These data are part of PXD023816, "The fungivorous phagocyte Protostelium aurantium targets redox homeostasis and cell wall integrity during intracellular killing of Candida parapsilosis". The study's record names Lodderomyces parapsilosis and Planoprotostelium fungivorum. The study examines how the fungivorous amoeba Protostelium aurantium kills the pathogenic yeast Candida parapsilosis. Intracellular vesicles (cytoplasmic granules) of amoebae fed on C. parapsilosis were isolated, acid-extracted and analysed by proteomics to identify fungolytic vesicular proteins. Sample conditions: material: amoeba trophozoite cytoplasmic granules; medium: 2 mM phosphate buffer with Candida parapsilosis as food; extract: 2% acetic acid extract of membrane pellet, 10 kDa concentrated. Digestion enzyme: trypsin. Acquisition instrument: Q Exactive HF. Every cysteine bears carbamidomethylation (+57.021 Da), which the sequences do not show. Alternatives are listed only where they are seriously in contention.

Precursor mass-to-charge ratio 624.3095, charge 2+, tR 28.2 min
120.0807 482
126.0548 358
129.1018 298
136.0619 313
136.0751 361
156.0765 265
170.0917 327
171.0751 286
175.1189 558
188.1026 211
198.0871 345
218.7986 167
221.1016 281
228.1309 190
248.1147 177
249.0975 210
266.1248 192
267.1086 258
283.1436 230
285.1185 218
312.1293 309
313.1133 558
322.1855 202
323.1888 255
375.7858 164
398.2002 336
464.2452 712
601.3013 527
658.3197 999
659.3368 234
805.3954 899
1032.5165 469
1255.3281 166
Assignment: QSGGLFGHSTTR, 99%
Elemental formula: C52H82N18O18
Backbone bonds with an ion: 6 of 11
Protein match: Uncharacterized protein (PROFUN_04061, A0A2P6NJD8)
Residues the ladder does not order: Q1-S2, G3-L5, S9-T11
Fragment matches: 120.08 (Imm-F) | 175.12 (y1) | 188.10 (a2) | 198.09 (b2-H2O) | 312.13 (b4-H2O) | 313.11 (b4-NH3) | 464.25 (y4) | 601.30 (y5) | 658.32 (y6) | 805.40 (y7) | 1032.52 (y10)